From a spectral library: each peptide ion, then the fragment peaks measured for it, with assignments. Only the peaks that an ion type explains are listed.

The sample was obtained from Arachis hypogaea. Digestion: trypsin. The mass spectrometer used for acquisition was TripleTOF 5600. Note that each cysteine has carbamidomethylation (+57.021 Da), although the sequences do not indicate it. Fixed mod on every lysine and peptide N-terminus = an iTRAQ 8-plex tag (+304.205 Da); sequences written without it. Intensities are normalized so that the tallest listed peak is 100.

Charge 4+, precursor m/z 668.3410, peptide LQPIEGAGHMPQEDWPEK
(110.074,42.2) Imm-H
(159.094,100.0) Imm-W
(418.292,79.3) b(1)+
(451.311,67.4) y(1)+
(470.190,41.9) int. PQED
(546.361,73.5) b(2)+
(580.359,43.0) y(2)+
(677.418,44.4) y(3)+
(756.492,20.8) b(4)+
(904.459,16.2) b(14)++
(1070.620,20.3) b(8)+
(1207.681,21.8) b(9)+
Match confidence: 0.99